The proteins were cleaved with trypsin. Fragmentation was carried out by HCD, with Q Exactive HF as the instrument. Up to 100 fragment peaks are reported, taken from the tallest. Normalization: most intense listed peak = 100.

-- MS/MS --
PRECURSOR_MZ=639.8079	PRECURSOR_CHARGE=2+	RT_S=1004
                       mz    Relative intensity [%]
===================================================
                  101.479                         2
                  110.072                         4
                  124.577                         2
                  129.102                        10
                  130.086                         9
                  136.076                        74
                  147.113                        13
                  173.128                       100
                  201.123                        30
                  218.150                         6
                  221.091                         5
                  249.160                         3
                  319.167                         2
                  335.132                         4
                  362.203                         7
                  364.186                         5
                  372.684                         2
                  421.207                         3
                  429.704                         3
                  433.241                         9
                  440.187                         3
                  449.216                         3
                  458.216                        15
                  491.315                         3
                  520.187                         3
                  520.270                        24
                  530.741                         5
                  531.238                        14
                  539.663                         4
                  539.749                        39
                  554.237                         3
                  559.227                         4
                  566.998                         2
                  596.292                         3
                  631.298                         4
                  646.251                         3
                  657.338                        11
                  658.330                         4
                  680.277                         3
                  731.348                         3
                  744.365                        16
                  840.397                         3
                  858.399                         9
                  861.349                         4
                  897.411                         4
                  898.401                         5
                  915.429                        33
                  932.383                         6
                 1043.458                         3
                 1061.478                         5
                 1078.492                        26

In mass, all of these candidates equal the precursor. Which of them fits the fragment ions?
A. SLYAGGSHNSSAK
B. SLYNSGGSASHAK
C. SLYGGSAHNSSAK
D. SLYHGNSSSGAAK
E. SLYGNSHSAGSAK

SLYGNSHSAGSAK, listed as E. b and y ions matched: 11 for A, 12 for B, 14 for C, 13 for D and 20 for E.

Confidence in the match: firm, 99%
What each peak is: [(110.072, "Imm-H"), (129.102, "y1-H2O"), (130.086, "y1-NH3"), (136.076, "Imm-Y"), (147.113, "y1"), (173.128, "a2"), (201.123, "b2"), (218.150, "y2"), (221.091, "int. YG"), (335.132, "int. YGN"), (362.203, "y4"), (364.186, "b3"), (372.684, "y8++"), (421.207, "b4"), (429.704, "y9++"), (433.241, "y5"), (449.216, "y10-H2O++"), (458.216, "y10++"), (520.270, "y6"), (530.741, "y11-H2O++"), (531.238, "b11++"), (539.749, "y11++"), (596.292, "y12++"), (631.298, "prec-NH3++"), (657.338, "y7"), (744.365, "y8"), (840.397, "y9-H2O"), (858.399, "y9"), (897.411, "y10-H2O"), (898.401, "y10-NH3"), (915.429, "y10"), (1043.458, "b11-H2O"), (1061.478, "b11"), (1078.492, "y11")]